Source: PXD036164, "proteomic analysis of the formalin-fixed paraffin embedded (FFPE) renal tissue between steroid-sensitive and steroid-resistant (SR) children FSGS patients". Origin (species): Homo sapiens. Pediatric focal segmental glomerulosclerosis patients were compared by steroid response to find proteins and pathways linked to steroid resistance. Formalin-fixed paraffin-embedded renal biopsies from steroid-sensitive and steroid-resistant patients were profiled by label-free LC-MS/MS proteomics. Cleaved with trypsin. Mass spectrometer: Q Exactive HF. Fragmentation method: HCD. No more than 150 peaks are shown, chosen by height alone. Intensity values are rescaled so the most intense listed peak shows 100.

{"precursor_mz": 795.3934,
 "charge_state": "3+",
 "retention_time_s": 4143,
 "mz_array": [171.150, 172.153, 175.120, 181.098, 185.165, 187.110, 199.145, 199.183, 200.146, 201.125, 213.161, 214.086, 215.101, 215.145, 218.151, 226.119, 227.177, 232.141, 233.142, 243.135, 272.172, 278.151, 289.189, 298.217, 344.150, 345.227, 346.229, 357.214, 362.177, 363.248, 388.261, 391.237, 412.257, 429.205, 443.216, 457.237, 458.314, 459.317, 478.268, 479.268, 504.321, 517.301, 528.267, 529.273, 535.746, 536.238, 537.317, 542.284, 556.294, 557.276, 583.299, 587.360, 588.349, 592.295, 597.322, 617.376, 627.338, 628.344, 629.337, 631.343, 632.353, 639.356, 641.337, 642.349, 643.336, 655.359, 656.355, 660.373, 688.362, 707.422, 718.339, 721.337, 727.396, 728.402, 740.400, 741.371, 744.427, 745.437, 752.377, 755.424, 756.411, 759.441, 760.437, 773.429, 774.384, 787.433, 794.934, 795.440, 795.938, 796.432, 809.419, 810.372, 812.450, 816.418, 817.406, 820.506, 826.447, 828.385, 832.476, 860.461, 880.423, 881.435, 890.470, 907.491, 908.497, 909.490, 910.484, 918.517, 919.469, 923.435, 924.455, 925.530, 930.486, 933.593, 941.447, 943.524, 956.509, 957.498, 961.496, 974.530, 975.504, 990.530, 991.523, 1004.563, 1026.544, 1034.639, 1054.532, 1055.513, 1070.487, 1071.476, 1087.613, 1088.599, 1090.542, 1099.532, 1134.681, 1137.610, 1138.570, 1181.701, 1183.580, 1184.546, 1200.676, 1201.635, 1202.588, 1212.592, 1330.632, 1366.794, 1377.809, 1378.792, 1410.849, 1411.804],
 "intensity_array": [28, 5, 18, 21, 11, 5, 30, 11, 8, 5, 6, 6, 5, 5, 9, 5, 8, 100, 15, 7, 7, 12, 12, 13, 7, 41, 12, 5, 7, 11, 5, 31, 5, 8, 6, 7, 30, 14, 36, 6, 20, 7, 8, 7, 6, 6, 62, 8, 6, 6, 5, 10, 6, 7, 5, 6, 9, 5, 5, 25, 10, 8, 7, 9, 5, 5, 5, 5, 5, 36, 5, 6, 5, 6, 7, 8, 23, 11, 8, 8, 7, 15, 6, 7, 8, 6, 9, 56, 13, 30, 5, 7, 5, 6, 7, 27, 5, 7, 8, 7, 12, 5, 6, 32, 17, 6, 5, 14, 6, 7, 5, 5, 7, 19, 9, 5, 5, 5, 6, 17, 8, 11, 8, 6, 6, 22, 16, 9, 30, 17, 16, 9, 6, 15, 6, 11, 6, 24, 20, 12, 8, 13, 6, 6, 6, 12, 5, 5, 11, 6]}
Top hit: DGTTHQTSLELFM(ox)YLNEVAGK(me)
How sure: 35%
Alternative assignments: none found
Observed mass: 2383.158 Da
Peak labels: 201.125 (y2-NH3), 218.151 (y2), 289.189 (y3), 388.261 (y4), 517.301 (y5), 535.746 (b10(2+)), 592.295 (b11(2+)), 631.343 (y6), 727.396 (y7-NH3), 744.427 (y7), 745.437 (y7 M+1), 890.470 (y8-NH3), 907.491 (y8), 908.497 (y8 M+1), 923.435 (b9-H2O), 941.447 (b9), 990.530 (y9-CH4SO), 1054.532 (y9), 1070.487 (b10), 1137.610 (y10-CH4SO), 1183.580 (b11), 1330.632 (b12)